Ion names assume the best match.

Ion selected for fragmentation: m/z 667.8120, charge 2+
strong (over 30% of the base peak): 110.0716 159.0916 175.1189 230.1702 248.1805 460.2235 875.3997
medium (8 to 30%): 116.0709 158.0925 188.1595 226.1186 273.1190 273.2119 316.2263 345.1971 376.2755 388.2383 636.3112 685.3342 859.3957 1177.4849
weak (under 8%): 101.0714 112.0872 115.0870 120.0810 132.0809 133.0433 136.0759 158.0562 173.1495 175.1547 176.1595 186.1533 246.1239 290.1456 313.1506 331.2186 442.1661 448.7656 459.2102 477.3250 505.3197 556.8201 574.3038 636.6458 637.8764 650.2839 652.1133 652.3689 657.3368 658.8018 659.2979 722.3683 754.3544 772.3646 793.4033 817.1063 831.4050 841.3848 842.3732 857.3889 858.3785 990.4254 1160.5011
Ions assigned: Q immonium = 101.0714 | R-NH3 immonium = 112.0872 | y(1)-NH3 = 158.0925 | W immonium = 159.0916 | y(1) = 175.1189 | internal PQ = 226.1186 | tag ion = 230.1702 | y(2)-NH3 = 273.1190 | y(2) = 290.1456 | internal PQS = 313.1506 | b(1) = 345.1971 | b(2) = 460.2235 | y(5) = 650.2839 | a(4) = 657.3368 | precursor-H2O^2 = 658.8018 | precursor-NH3^2 = 659.2979 | b(4) = 685.3342 | b(5)-H2O = 754.3544 | b(5) = 772.3646 | a(6) = 831.4050 | b(6)-H2O = 841.3848 | b(6)-NH3 = 842.3732 | y(7)-H2O = 857.3889 | y(7)-NH3 = 858.3785 | b(6) = 859.3957 | y(7) = 875.3997 | y(8) = 990.4254 | b(8) = 1160.5011
Best match: (tmt)-DDPQSSWDR (almost certain, 99%)
Chemical formula: C53[13C]4H84N15[15N]O21 | Theoretical neutral mass: 1333.6101 Da | Precursor error: -0.5 ppm | Explained intensity: 66% | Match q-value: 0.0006 | Species: Bos taurus | Order taken from the database: P3-Q4

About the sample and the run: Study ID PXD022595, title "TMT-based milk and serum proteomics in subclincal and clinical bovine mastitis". The sample is from Bos taurus. Experimental condition: material: serum. Proteolysis: trypsin. MS/MS acquired on Q Exactive.